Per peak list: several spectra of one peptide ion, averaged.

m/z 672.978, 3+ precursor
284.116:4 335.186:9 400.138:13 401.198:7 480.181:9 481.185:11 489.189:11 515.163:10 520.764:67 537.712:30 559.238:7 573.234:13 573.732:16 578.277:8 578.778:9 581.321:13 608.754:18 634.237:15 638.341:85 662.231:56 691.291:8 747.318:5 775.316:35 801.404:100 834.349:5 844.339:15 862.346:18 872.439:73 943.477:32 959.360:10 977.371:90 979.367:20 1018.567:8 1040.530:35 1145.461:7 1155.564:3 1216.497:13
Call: MHMDFISDPAAYGFVTSK (confidence 0.99)
PTMs: none; Formula: C91H133N21O27S2; Intensity explained: 93%
Ions assigned: 284.116 = internal-DPA; 335.186 = y3; 400.138 = b3; 480.181 = b8-H2O(2+); 489.189 = b8(2+); 515.163 = b4; 520.764 = y10(2+); 537.712 = b9(2+); 573.234 = b10(2+); 573.732 = b10(2+) 13C; 578.277 = y11(2+); 578.778 = y11(2+) 13C; 581.321 = y5; 608.754 = b11(2+); 634.237 = a5; 638.341 = y6; 662.231 = b5; 747.318 = a6; 775.316 = b6; 801.404 = y7; 834.349 = a7; 844.339 = b7-H2O; 862.346 = b7; 872.439 = y8; 943.477 = y9; 959.360 = b8-H2O; 977.371 = b8; 1040.530 = y10; 1145.461 = b10; 1155.564 = y11; 1216.497 = b11

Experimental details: Source organism: Zea mays. Fragmentation technique: CID.